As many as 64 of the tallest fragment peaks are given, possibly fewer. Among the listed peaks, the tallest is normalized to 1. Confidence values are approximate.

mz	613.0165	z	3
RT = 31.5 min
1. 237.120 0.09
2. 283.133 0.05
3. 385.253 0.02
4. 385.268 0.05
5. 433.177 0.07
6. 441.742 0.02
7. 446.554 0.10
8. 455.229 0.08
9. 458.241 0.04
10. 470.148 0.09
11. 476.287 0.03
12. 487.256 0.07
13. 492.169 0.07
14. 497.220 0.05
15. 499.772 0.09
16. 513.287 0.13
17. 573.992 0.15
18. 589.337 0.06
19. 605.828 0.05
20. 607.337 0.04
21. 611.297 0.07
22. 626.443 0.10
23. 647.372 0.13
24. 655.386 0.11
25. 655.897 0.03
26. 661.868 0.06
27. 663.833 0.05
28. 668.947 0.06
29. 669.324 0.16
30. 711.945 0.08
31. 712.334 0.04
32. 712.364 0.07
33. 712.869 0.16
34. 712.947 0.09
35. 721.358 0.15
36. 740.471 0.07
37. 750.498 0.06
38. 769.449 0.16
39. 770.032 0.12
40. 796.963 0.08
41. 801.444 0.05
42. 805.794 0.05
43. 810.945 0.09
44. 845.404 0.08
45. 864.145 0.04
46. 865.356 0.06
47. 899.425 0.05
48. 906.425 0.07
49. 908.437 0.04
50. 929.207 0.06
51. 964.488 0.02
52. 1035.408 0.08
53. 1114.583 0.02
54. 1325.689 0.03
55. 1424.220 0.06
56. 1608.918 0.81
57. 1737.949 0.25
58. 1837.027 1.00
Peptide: VEADIDRLNANLKPLR
Certainty: fairly high, 90%
Competing matches: none in contention
Modified residues: none
Theoretical neutral mass: 1836.0217 Da
Share of listed intensity explained: 42%
Backbone bonds with an ion: 7 of 15
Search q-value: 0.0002
Marked peaks: y3 = 385.253 | prec-NH3(3+) = 607.337 | y5 = 626.443 | y11(2+) = 655.386 | y6 = 740.471 | y13(2+) = 769.449 | y14 = 1608.918 | y15 = 1737.949 | prec = 1837.027

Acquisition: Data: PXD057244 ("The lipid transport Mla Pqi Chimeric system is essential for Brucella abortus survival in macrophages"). Taxonomy: Brucella abortus. Conditions of this sample: material: cell lysate; extract: Strep-tag affinity pull-down of MpcA (MagStrep XT beads). The enzyme used for digestion was trypsin. The data come from timsTOF Pro.